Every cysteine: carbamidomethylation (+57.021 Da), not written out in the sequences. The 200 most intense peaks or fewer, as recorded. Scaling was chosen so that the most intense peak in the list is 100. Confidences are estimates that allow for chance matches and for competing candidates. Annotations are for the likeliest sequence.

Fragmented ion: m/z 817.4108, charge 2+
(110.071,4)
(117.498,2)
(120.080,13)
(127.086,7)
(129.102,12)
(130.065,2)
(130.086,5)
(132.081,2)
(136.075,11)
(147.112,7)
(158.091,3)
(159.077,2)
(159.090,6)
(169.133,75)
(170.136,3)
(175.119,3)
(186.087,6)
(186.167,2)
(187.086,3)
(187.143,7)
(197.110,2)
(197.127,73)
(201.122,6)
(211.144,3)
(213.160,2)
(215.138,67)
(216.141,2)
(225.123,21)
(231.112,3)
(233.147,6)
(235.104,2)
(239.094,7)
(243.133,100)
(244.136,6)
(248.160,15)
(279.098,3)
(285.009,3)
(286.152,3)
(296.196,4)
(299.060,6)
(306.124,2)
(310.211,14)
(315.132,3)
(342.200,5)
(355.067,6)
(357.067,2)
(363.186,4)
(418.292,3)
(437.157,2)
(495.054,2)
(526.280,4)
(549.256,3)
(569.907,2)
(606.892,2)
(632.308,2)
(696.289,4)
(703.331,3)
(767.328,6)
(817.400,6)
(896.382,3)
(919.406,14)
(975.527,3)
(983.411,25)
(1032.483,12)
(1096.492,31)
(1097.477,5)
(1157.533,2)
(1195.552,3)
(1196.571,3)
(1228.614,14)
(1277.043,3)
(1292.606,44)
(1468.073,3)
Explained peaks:
147.112  y1+
248.160  y2+
363.186  y3+
549.256  y4+
696.289  y5+
767.328  y6+
896.382  y7+
983.411  y8+
1096.492  y9+
1195.552  y10+
1292.606  y11+
243.133  b2+
342.200  b3+
129.102  y1-H2O+
130.086  y1-NH3+
919.406  y8-CH4SO+
1228.614  y11-CH4SO+
225.123  b2-H2O+
215.138  a2+
169.133  int(VP-CO)
197.127  int(VP)
201.122  int(LS)
213.160  int(LV)
296.196  int(VPV)
310.211  int(LVP)
159.090  W immonium
170.136  int(VP-CO) isotope
216.141  a2+ isotope
244.136  b2+ isotope
Candidate peptides: {"ELVPVLSEAM[Oxidation]WDTK": "99%"}
PTMs: oxidation on M10 | Elemental formula: C73H116N16O24S | Calculated monoisotopic mass: 1632.8069 Da | Cleavages seen: 12 of 13 | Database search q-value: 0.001 | Termini: one end was not made by the enzyme | Order taken from the database: E1-L2

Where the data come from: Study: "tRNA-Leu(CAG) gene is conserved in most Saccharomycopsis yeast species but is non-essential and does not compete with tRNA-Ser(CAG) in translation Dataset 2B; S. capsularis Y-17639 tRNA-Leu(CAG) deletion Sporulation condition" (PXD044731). Sample organism: Saccharomycopsis capsularis. The sample: strain: NRRL Y-17639; genotype: tRNA-Leu(CAG) deletion; material: cells; treatment: sporulation condition; medium: YM agar; time: 24 days at 25 °C. Enzyme used for proteolysis: trypsin. The instrument was Q Exactive. Peaks come from MaxQuant's processed lists, in which most multiply charged fragments are given as 1+.